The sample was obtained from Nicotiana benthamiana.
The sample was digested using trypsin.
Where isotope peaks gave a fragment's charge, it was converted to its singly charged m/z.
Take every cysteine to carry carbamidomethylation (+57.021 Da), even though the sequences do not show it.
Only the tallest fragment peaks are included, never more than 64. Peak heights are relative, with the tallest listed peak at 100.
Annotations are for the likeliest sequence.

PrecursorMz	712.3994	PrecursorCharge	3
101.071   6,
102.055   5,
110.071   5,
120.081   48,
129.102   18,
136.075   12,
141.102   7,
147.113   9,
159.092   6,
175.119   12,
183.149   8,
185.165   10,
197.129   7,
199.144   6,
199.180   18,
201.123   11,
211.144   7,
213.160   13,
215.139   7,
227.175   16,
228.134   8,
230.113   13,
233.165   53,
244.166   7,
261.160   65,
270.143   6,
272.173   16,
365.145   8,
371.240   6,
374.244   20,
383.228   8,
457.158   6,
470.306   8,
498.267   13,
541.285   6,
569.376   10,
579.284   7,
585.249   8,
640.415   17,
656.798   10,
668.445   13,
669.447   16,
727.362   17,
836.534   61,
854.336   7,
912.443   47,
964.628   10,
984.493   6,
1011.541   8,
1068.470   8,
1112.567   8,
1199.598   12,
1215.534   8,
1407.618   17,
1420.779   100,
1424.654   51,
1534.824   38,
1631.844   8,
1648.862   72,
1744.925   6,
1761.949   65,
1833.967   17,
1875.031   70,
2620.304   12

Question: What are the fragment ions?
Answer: y1 at 175.119 | y2 at 272.173 | y3 at 371.240 | y4 at 470.306 | y5 at 569.376 | y6 at 640.415 | y8 at 836.534 | y9 at 964.628 | y13 at 1420.779 | y14 at 1534.824 | y15 at 1648.862 | y16 at 1761.949 | y17 at 1875.031 | b2 at 261.160 | b3 at 374.244 | y15-NH3 at 1631.844 | y16-NH3 at 1744.925 | a2 at 233.165 | int. PV at 197.129 | int. VV at 199.144 | int. LL-CO at 199.180 | int. LL at 227.175 | int. LN at 228.134 | int. PEDD at 457.158 | int. PEDDK at 585.249 | E immonium at 102.055 | F immonium at 120.081

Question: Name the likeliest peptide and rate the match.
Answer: LFLLNNPEDDKPVAVVVPR, almost certain, 99%